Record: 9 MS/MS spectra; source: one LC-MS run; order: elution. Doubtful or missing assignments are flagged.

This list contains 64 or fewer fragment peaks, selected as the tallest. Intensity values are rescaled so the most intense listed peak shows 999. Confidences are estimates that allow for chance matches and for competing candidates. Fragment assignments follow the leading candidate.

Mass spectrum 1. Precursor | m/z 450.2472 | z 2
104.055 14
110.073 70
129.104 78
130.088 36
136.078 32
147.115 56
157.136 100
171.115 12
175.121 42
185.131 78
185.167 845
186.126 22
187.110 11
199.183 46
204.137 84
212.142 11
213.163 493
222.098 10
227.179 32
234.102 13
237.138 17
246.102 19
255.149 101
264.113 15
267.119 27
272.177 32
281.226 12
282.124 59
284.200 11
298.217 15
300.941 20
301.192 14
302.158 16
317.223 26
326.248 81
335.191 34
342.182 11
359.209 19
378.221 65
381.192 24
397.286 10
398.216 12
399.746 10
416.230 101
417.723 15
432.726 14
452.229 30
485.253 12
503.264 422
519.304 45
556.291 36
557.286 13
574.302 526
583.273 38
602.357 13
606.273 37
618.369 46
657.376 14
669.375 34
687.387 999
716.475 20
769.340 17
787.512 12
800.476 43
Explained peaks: y(1) (147.115), y(2) (204.137), y(3) (317.223), y(5) (519.304), y(6) (618.369), y(7)++ (378.221), b(3) (282.124), b(4) (381.192), b(5) (452.229), b(6) (583.273), y(1)-H2O (129.104), y(1)-NH3 (130.088), y(2)-H2O (186.126), y(2)-NH3 (187.110), b(3)-H2O (264.113), imm. M (104.055), imm. H (110.073)
Hits:
* GSHVAMIGK - 90%
Formula: C38H66N12O11S
Species: Carnobacterium maltaromaticum
Precursor neutral mass: 898.480 Da
Residues the ladder does not order: G1-S2

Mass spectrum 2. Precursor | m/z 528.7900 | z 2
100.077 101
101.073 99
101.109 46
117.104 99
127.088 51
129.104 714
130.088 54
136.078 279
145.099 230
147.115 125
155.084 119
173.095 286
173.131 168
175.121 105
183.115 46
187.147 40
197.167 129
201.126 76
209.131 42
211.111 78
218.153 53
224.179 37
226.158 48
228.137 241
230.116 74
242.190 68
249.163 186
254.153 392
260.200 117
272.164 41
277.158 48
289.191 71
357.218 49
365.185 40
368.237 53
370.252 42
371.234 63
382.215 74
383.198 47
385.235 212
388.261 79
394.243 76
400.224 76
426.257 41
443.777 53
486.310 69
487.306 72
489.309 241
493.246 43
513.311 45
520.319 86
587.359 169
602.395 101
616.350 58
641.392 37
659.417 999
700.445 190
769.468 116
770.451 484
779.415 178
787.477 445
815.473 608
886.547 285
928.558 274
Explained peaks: y(1) (175.121), y(4) (487.306), y(5) (616.350), y(6) (779.415), b(2) (277.158), a(2) (249.163), imm. Q (101.073), imm. Y (136.078)
Hits:
* YLYEAIQR selected as M+1 - 70%
Precursor neutral mass: 1055.565 Da (M+1 peak)

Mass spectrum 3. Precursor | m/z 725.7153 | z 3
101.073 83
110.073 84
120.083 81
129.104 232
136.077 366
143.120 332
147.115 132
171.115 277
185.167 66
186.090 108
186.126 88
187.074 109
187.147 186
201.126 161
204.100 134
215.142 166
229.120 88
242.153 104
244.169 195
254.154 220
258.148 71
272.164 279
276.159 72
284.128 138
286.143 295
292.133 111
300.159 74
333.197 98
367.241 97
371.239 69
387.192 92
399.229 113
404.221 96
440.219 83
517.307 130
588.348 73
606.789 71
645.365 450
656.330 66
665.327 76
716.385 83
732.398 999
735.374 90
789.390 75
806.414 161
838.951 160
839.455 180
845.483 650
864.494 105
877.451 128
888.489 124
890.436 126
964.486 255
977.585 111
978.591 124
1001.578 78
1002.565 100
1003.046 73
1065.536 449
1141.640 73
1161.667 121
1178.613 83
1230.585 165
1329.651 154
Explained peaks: y(1) (147.115), y(2) (276.159), y(3) (404.221), y(4) (517.307), y(5) (588.348), y(6) (645.365), y(7) (732.398), y(8) (845.483), y(10) (1001.578), b(2) (186.126), b(7) (789.390), b(8) (890.436), b(12) (1230.585), b(13) (1329.651), b(13)++ (665.327), y(1)-H2O (129.104), y(2)-H2O (258.148), y(3)-NH3 (387.192), b(12)-H2O++ (606.789), b(13)-H2O++ (656.330), b(18)-NH3++ (877.451), int. GAL (242.153), int. PAD (284.128), int. PADGV (440.219), imm. Q (101.073)
Hits:
* GKLDDLM(+15.99)TPADGVISGALQEK selected as M+1 - 99%
Formula: C92H156N24O34S
Species: Carnobacterium maltaromaticum
Precursor neutral mass: 2174.124 Da (M+1 peak)
Residues the ladder does not order: G1-K2, L3-M7, P9-D11

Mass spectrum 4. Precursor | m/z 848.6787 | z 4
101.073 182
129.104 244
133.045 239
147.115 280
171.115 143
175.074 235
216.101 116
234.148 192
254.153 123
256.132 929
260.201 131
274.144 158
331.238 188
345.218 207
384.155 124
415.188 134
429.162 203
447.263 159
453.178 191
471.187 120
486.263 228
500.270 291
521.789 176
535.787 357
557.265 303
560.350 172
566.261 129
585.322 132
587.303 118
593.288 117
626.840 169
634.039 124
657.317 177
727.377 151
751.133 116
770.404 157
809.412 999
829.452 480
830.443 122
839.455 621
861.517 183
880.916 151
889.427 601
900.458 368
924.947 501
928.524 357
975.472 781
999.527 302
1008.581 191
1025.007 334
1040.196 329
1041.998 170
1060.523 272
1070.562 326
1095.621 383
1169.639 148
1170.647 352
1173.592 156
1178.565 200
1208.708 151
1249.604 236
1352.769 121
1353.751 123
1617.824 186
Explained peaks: y(1) (147.115), y(2) (260.201), y(3) (331.238), y(10) (1178.565), y(11) (1249.604), y(15) (1617.824), y(15)++ (809.412), y(16)++ (889.427), y(16)+++ (593.288), y(17)++ (924.947), y(18)++ (975.472), y(19)++ (1025.007), y(20)++ (1060.523), y(29)+++ (1040.196), y(1)-H2O (129.104), y(16)-NH3++ (880.916), int. SAP (256.132), int. PSEDK (557.265), imm. C(cam) (133.045)
Hits:
* NSAPSEDKPFVVAVTAC(+57.02)PTGIAHTYMAEDALK selected as M+1 - 90%
Formula: C148H232N38O49S2
Species: Carnobacterium maltaromaticum
Precursor neutral mass: 3390.686 Da (M+1 peak)
Residues the ladder does not order: N1-A3, P4-V12, P18-I21, H23-D29

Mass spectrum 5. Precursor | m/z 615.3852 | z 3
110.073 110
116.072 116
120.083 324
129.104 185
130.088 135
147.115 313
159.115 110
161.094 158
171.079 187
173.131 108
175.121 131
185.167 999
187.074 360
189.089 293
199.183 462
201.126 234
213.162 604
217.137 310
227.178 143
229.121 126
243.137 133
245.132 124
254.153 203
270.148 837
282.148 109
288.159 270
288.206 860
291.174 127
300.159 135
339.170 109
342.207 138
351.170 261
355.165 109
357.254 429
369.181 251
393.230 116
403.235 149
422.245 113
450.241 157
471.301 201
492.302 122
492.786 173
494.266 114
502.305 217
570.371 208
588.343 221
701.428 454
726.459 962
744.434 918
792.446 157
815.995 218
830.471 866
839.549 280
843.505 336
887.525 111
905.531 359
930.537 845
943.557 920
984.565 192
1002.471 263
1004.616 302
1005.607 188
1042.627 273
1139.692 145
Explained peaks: y(1) (147.115), y(3) (357.254), y(4) (471.301), y(5) (570.371), y(7) (726.459), y(8) (839.549), y(11) (1139.692), y(16)++ (815.995), b(2) (213.162), b(9) (905.531), y(1)-H2O (129.104), y(1)-NH3 (130.088), b(9)-H2O (887.525), a(2) (185.167), int. AIAH (393.230), imm. H (110.073)
Hits:
* IVAIAHVSNVLGVVNPIK selected as M+1 - 99%
Formula: C85H147N23O22
Species: Carnobacterium maltaromaticum
Precursor neutral mass: 1843.134 Da (M+1 peak)
Residues the ladder does not order: I1-V2, A3-V7, S8-N9, G12-V13, P16-I17

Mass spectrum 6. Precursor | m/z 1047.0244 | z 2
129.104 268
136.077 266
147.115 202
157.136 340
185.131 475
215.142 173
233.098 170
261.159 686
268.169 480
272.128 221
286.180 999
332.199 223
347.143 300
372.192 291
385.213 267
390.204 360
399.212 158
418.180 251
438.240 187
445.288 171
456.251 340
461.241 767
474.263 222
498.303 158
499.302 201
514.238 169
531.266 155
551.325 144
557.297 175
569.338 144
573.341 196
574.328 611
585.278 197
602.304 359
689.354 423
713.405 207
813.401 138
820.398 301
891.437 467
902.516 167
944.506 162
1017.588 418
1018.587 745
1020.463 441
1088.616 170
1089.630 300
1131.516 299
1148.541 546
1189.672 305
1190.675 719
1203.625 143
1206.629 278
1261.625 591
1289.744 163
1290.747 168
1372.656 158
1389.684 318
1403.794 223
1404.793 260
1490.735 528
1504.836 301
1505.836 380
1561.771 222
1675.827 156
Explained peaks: y(1) (147.115), y(2) (261.159), y(3) (390.204), y(4) (461.241), y(5) (574.328), y(6) (689.354), y(7) (820.398), y(8) (891.437), y(10) (1148.541), y(11) (1261.625), y(12) (1389.684), y(13) (1490.735), y(14) (1561.771), y(15) (1675.827), b(2) (185.131), b(3) (286.180), b(5) (531.266), b(6) (602.304), b(9) (944.506), y(1)-H2O (129.104), y(3)-H2O (372.192), y(5)-NH3 (557.297), y(10)-NH3 (1131.516), y(12)-NH3 (1372.656), b(3)-H2O (268.169), b(4)-H2O (399.212), b(5)-NH3 (514.238), b(6)-NH3 (585.278), b(8)-H2O (813.401), a(2) (157.136), int. IT (215.142), int. TM (233.098), int. TMN (347.143), int. TMNA (418.180)
Hits:
* AITMNATQLQEAMN(+0.98)LAENK selected as M+1 - 90%
Formula: C86H146N24O32S2
Species: Carnobacterium maltaromaticum
Precursor neutral mass: 2092.034 Da (M+1 peak)
Residues the ladder does not order: A1-I2, Q10-E11

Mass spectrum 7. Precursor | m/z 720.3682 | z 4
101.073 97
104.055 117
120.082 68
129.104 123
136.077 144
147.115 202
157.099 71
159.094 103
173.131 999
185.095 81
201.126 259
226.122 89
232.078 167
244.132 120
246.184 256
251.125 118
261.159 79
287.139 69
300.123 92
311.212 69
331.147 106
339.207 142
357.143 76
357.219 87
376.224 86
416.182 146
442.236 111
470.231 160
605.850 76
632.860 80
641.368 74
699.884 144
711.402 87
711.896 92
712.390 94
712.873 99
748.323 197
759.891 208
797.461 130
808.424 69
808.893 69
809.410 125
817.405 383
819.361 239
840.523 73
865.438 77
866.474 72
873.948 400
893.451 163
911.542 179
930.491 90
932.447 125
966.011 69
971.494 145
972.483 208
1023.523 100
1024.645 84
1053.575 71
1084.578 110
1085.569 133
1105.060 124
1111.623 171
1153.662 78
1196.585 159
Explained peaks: y(1) (147.115), y(2) (261.159), y(12)++ (759.891), y(13)++ (817.405), y(14)++ (873.948), y(15)++ (930.491), y(16)++ (966.011), y(17)++ (1023.523), y(18)++ (1105.060), y(23)+++ (893.451), b(2) (201.126), y(1)-H2O (129.104), y(2)-NH3 (244.132), y(3)-NH3 (357.219), y(13)-NH3++ (808.893), y(14)-NH3++ (865.438), a(2) (173.131), int. PS-CO (157.099), int. PS (185.095), int. PSD (300.123), int. PSDG (357.143), int. PSDGL (470.231), imm. Q (101.073), imm. Y (136.077), imm. W (159.094)
Hits:
* SIPSDGLYDAIIDWQSNHHQLNLNK - 90%
Formula: C127H192N36O41
Species: Carnobacterium maltaromaticum
Precursor neutral mass: 2877.444 Da
Residues the ladder does not order: S1-I2, P3-L7, W14-L23

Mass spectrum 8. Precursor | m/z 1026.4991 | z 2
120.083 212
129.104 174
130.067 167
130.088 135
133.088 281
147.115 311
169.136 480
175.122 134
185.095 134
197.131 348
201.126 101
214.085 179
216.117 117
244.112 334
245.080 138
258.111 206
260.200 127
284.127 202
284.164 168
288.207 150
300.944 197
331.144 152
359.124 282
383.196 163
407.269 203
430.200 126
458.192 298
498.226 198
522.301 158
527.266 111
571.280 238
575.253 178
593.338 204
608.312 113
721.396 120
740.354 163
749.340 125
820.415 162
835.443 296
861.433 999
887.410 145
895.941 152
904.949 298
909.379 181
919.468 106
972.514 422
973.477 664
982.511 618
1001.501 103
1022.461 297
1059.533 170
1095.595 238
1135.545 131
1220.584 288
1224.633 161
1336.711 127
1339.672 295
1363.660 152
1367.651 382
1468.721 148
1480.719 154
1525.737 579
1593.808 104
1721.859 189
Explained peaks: y(1) (147.115), y(2) (260.200), y(3) (407.269), y(4) (522.301), y(5) (593.338), y(6) (721.396), y(7) (835.443), y(8) (982.511), y(9) (1095.595), y(10) (1224.633), y(11) (1339.672), y(12) (1468.721), y(13) (1525.737), y(15) (1721.859), y(15)++ (861.433), y(16)++ (904.949), b(2) (244.112), b(3) (331.144), b(5) (527.266), y(1)-H2O (129.104), y(1)-NH3 (130.088), y(16)-H2O++ (895.941), a(2) (216.117), int. PV-CO (169.136), int. SP (185.095), int. PV (197.131), int. ED (245.080), int. SPV (284.164), int. PVGE (383.196), int. PVGED (498.226), imm. F (120.083)
Hits:
* GWSPVGEDEIFNQADFIK - 99%
Formula: C94H134N22O30
Species: Carnobacterium maltaromaticum
Precursor neutral mass: 2050.984 Da
Residues the ladder does not order: G1-W2, P4-V5

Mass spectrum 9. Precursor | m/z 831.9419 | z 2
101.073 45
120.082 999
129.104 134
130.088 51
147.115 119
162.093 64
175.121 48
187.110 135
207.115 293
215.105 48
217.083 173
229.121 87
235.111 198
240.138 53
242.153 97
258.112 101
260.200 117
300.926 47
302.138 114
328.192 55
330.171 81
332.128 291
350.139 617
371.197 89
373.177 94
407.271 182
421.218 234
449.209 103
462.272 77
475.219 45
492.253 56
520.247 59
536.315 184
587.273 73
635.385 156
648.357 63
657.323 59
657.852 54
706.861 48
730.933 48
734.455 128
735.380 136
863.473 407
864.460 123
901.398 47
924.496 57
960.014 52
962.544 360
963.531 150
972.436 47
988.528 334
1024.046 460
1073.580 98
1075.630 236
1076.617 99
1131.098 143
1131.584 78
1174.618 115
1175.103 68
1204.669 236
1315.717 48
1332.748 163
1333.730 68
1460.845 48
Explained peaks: y(1) (175.121), y(4) (462.272), y(5) (648.357), y(6) (735.380), y(10) (1204.669), b(2) (217.083), b(3) (330.171), b(5) (587.273), y(11)-H2O++ (657.852), imm. Q (101.073)
Hits:
* SELQELVQSWSSLR selected as M+1 - 80%
Precursor neutral mass: 1661.869 Da (M+1 peak)

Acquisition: Sample conditions: material: bacterial cells; medium: meat simulation medium; time: exponential growth phase. Protease: trypsin. Mass spectrometer Q Exactive HF-X, fragmentation HCD.